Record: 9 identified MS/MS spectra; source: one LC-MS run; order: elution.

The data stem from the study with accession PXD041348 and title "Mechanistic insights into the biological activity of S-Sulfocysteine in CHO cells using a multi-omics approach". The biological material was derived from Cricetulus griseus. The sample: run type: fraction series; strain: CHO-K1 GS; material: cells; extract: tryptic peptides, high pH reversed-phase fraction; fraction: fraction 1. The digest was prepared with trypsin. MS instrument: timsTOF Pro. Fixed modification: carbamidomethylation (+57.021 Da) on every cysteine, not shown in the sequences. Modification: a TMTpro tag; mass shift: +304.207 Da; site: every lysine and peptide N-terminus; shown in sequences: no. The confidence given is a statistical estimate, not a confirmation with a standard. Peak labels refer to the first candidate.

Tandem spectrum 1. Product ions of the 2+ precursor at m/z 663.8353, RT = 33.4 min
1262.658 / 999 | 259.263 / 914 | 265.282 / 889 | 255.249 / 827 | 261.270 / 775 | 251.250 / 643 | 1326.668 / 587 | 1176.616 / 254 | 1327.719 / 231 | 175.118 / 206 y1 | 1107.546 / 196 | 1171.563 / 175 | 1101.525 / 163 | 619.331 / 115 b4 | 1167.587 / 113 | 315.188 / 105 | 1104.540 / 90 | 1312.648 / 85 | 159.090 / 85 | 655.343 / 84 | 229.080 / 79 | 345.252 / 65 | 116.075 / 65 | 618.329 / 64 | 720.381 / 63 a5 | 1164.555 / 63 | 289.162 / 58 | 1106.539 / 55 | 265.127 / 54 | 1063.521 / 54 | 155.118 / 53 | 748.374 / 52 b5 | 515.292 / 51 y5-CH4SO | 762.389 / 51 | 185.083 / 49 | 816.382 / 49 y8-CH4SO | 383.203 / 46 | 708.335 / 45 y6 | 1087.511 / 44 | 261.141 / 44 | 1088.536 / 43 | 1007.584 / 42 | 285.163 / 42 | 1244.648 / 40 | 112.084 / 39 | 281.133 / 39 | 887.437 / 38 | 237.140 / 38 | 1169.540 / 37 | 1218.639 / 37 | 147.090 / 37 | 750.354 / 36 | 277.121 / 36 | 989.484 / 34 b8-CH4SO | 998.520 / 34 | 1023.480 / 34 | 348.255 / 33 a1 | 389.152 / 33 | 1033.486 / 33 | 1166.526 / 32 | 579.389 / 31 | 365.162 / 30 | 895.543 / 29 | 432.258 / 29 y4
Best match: AAGDEM[Oxidation]GTVR, 90%
Precursor mass error: -0.7 ppm | Cleavages seen: 4 of 9

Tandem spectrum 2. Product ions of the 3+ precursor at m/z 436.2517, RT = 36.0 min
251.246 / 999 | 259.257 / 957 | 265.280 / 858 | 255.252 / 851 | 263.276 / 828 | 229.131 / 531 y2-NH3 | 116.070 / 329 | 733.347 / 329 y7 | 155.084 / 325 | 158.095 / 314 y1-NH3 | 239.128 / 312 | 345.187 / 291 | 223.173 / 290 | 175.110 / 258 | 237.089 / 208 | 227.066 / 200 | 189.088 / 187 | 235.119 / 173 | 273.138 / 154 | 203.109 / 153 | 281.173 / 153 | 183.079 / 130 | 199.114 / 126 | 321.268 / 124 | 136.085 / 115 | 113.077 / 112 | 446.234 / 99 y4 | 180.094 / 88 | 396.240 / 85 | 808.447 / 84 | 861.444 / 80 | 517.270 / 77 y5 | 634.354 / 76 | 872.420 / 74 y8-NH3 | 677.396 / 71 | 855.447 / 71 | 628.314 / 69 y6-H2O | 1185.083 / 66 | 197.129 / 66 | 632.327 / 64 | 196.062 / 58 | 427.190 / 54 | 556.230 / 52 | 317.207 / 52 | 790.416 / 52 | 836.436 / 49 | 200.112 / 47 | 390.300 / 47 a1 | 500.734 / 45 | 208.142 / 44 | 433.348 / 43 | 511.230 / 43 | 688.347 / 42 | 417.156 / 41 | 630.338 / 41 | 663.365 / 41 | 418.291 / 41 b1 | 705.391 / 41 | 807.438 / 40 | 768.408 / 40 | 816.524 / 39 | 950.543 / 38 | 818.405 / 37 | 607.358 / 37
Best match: LRSEAEAAR, 90%
Precursor mass error: +0.5 ppm | Cleavages seen: 4 of 8

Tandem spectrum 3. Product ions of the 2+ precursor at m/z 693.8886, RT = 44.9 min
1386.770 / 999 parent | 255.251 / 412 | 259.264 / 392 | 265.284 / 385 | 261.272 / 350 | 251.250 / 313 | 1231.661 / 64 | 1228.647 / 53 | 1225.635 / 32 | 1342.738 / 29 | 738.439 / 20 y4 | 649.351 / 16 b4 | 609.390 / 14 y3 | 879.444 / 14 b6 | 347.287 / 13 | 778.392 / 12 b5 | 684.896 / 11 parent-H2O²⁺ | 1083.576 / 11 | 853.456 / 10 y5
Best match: GTADETGK, 90%
Precursor mass error: -1.5 ppm | Cleavages seen: 4 of 7

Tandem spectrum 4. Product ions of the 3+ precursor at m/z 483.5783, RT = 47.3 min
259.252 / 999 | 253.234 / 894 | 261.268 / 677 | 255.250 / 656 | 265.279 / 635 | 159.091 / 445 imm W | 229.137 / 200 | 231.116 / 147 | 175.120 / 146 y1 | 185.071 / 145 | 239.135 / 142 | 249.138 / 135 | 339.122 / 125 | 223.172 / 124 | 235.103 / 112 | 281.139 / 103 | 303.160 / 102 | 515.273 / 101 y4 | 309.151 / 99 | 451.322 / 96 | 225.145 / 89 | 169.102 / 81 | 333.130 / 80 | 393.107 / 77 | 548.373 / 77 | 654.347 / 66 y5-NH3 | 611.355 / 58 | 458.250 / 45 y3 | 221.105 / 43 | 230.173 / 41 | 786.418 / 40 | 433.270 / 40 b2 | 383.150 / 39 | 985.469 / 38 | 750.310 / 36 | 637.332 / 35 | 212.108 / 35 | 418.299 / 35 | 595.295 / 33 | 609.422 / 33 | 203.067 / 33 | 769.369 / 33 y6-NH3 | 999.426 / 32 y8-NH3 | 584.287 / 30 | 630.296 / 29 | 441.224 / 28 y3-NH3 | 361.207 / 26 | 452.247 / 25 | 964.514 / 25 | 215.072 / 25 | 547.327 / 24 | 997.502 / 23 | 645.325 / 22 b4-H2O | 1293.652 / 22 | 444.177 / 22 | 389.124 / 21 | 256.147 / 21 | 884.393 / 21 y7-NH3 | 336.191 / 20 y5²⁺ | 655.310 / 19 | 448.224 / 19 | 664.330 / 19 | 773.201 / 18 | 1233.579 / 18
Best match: GADDDRGPWR, 90%
Precursor mass error: +0.1 ppm | Cleavages seen: 5 of 9

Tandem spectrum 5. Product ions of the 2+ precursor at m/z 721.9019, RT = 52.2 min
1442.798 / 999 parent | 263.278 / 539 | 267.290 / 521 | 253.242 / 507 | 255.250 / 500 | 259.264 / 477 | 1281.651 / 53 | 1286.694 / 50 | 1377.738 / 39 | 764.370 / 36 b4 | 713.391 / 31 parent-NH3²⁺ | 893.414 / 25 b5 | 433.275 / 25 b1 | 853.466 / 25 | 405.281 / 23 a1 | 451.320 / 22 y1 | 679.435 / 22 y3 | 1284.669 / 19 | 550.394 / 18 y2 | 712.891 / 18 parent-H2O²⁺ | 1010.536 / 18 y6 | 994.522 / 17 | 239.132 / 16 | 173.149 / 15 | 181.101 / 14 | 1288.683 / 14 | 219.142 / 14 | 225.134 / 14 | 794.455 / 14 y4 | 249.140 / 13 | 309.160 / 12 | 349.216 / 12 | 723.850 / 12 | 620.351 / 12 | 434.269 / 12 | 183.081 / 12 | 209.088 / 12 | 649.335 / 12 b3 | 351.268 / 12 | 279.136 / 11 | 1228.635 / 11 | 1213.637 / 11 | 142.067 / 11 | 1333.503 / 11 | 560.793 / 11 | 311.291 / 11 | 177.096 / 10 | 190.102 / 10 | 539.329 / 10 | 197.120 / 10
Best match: QESDEVK, 90%
Precursor mass error: -1.2 ppm | Cleavages seen: 5 of 6

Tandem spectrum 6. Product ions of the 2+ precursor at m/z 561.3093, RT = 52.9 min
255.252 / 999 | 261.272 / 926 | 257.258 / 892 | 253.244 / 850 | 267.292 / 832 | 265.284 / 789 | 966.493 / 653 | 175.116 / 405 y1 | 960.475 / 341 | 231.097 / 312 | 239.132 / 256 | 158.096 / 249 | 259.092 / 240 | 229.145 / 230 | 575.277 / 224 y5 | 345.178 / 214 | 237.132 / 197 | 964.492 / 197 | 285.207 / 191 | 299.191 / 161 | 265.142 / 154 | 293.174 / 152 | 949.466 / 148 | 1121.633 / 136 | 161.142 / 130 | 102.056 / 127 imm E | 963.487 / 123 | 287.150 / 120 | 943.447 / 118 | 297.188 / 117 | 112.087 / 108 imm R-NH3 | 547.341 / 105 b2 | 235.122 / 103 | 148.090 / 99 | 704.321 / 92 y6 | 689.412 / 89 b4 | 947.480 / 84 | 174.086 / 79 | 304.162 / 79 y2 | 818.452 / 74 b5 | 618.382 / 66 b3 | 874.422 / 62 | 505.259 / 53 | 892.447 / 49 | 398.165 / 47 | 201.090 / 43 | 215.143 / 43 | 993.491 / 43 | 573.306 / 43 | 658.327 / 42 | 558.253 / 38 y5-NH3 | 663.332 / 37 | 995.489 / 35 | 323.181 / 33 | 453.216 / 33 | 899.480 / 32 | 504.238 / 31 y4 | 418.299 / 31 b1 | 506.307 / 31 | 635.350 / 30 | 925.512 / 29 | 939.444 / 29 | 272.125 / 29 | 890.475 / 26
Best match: LEAAEER, 90%
Precursor mass error: -0.8 ppm | Cleavages seen: 6 of 6

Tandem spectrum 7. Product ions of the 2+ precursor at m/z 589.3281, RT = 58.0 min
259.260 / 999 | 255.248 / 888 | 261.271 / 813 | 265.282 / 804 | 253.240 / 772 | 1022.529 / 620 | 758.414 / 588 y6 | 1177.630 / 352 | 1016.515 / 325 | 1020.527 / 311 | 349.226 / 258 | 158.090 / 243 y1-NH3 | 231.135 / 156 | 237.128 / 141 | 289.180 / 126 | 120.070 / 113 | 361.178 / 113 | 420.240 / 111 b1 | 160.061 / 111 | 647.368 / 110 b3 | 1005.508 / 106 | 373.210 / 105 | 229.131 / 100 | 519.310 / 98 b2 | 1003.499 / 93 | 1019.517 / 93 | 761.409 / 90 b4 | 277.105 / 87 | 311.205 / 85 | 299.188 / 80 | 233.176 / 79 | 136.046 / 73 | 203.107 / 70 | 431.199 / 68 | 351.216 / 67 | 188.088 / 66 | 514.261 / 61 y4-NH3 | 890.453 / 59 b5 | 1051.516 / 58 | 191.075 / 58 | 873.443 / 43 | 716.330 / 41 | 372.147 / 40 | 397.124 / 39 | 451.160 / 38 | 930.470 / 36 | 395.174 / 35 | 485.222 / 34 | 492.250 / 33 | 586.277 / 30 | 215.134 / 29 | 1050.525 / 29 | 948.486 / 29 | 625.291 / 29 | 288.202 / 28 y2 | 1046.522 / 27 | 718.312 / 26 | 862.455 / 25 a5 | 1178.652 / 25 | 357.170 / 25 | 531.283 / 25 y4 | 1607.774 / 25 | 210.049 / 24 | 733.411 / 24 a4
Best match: DVQNELR, 85%
Precursor mass error: -0.6 ppm | Cleavages seen: 5 of 6

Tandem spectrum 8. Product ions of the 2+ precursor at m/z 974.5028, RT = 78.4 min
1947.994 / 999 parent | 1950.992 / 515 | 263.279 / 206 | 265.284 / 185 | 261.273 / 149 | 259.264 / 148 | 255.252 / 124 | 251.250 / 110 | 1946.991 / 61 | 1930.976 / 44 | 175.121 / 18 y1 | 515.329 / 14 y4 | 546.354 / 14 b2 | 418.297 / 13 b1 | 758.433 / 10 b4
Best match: IQPDSESQEDVIQR, 90%
Precursor mass error: +2.1 ppm | Cleavages seen: 5 of 13

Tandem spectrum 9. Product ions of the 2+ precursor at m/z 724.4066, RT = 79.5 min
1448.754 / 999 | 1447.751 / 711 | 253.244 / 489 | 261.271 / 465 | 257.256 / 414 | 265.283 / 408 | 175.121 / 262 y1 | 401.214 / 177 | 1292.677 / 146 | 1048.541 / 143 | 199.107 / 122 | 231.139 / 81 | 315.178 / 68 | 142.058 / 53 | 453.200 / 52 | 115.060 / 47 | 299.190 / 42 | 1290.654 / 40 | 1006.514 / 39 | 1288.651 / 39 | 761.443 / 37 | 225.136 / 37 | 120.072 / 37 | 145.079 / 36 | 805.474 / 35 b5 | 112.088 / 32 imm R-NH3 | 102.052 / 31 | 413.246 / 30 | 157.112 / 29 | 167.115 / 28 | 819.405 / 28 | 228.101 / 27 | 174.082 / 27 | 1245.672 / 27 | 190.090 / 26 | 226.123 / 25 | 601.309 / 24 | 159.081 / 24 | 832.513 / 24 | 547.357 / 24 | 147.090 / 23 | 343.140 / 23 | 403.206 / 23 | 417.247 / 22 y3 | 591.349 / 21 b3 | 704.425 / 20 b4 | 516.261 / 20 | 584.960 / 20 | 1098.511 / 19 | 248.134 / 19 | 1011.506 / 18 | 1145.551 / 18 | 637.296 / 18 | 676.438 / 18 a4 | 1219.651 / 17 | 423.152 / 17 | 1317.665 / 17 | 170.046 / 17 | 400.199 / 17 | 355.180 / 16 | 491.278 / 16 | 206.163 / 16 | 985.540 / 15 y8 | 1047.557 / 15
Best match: GTQLTPEELR, 90%
Precursor mass error: -1.1 ppm | Cleavages seen: 6 of 9